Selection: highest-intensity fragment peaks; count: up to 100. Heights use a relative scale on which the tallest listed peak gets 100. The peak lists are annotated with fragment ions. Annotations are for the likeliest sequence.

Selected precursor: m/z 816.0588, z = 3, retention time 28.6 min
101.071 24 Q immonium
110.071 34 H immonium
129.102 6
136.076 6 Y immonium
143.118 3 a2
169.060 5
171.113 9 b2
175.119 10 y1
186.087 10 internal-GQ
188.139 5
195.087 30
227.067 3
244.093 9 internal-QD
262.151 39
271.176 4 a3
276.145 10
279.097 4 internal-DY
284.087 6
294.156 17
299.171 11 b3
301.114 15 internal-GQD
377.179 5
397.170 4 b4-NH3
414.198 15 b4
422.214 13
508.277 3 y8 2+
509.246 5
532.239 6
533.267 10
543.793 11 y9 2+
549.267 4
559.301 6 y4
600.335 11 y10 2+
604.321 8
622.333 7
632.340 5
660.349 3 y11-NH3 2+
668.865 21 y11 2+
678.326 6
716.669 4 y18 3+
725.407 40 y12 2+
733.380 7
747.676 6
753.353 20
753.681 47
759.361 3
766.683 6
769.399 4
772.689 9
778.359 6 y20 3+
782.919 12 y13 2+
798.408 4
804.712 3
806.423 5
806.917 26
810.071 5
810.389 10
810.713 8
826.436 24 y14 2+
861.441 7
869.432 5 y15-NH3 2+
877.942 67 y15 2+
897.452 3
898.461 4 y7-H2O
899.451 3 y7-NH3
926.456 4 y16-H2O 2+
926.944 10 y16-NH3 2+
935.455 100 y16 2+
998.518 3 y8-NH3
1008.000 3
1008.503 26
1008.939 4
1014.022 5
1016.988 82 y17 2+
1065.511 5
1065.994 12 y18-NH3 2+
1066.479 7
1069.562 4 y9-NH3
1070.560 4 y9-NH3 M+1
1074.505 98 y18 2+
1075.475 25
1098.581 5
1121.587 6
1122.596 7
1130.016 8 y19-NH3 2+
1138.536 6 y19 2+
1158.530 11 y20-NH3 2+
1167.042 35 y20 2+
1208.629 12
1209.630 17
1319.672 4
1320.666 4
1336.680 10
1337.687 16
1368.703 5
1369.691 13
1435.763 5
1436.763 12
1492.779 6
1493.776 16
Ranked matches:
- LGQDYDCSDIHLAVNSRPTWR: 0.99
Modified residues: none
Error: +2.1 ppm
Matched intensity: 57%
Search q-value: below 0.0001
Protein: Twitching motility protein (Amuc_0165, B2ULW5)
Position in protein: 15-35
Organism: Akkermansia muciniphila
Precursor neutral mass: 2445.155 Da
Residues the ladder does not order: V14-R17, P18-W20
Probable co-eluting peptide: HGVQSIFQTVGVDSR, charge 2, m/z 815.42; its peaks: b2 195.087, y2 262.151, b3 294.156, y3 377.179, b4 422.214, b5 509.246, y5 533.267, b6 622.333, y6 632.340, y7 733.380, b7 769.399, y8 861.441, b8 897.452, y10 1121.587, y11 1208.629, y12 1336.680, y14 1492.779

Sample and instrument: Sample from Akkermansia muciniphila ATCC BAA-835. The enzyme used for digestion was trypsin. For these measurements the instrument was Orbitrap Exploris 480 and fragmentation was done by HCD.